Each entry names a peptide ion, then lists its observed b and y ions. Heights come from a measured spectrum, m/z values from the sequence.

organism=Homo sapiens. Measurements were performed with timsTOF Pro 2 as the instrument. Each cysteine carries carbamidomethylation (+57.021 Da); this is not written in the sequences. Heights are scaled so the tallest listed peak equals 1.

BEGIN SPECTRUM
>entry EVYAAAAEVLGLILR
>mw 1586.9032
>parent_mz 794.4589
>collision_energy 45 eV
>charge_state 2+
MZ        RA        Annotation
392.182   0.44      b3
463.219   0.33      b4
514.371   0.13      y4
534.256   0.18      b5
571.393   0.28      y5
605.293   0.23      b6
684.477   0.90      y6
783.545   0.09      y7
805.373   0.07      b8
912.588   0.23      y8
983.625   0.27      y9
1054.662  1.00      y10
1125.699  0.23      y11
1196.736  0.15      y12
1359.799  0.17      y13
END SPECTRUM

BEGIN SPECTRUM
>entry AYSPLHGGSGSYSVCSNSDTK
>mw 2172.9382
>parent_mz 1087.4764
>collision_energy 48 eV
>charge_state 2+
MZ        RA        Annotation
419.193   1.00      b4
532.277   0.63      b5
564.262   0.81      y5
651.294   0.75      y6
669.336   0.44      b6
783.378   0.44      b8
811.325   0.67      y7
927.432   0.73      b10
997.425   0.57      y9
1505.617  0.37      y15
1523.658  0.24      b15
END SPECTRUM

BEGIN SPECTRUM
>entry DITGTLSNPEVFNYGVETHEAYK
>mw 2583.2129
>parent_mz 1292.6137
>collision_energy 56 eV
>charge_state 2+
MZ        RA        Annotation
330.166   0.52      b3
381.213   1.00      y3
488.235   0.75      b5
510.256   0.53      y4
601.319   0.63      b6
647.315   0.66      y5
688.351   0.51      b7
748.362   0.29      y6
802.394   0.55      b8
877.405   0.47      y7
899.447   0.32      b9
976.473   0.30      y8
1028.490  0.66      b10
1033.495  0.29      y9
1196.558  0.21      y10
1274.626  0.54      b12
1457.670  0.39      y12
END SPECTRUM

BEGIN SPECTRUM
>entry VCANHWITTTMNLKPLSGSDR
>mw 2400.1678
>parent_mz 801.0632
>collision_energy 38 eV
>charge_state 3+
MZ        RA        Annotation
260.106   0.36      b2
377.178   0.27      y3
384.666   0.24      b6 2+
521.231   0.81      y5
582.245   0.47      b5
592.779   0.76      b10 2+
634.315   0.40      y6
710.367   0.66      y13 2+
715.321   0.59      b12 2+
731.368   1.00      y7
760.891   0.77      y14 2+
768.325   0.52      b6
771.863   0.56      b13 2+
859.463   0.22      y8
881.409   0.26      b7
910.472   0.34      y16 2+
972.547   0.29      y9
979.002   0.74      y17 2+
1036.023  0.45      y18 2+
1071.542  0.29      y19 2+
1083.504  0.16      b9
1086.590  0.47      y10
1429.635  0.26      b12
END SPECTRUM

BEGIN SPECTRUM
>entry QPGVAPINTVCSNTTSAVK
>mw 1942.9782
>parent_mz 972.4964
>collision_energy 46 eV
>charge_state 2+
MZ        RA        Annotation
404.250   0.85      y4
505.298   1.00      y5
550.298   0.67      b6
807.421   0.77      y8
967.451   0.98      y9
1066.520  0.60      y10
1167.567  0.86      y11
END SPECTRUM

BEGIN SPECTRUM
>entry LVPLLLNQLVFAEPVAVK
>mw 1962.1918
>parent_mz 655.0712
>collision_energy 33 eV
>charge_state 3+
MZ        RA        Annotation
480.282   0.14      y9 2+
513.340   1.00      y5
642.382   0.83      y6
860.488   0.82      y8
959.556   0.36      y9
END SPECTRUM

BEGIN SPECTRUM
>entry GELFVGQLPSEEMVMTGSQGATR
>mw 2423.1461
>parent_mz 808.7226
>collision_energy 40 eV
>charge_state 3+
MZ        RA        Annotation
276.167   0.80      y2
300.155   0.58      b3
404.225   0.29      y4
447.224   0.57      b4
454.716   0.68      y9 2+
532.284   0.42      y5
546.292   0.67      b5
603.314   0.28      b6
619.316   0.47      y6
634.292   0.44      y12 2+
676.337   0.79      y7
731.372   0.33      b7
742.329   0.47      y14 2+
777.385   1.00      y8
844.456   0.34      b8
908.425   0.81      y9
911.427   0.56      y17 2+
989.472   0.29      y19 2+
1007.494  0.52      y10
1028.541  0.34      b10
1119.548  0.50      y21 2+
1138.534  0.39      y11
1286.626  0.33      b12
1417.667  0.05      b13
1483.652  0.26      y14
1516.735  0.24      b14
END SPECTRUM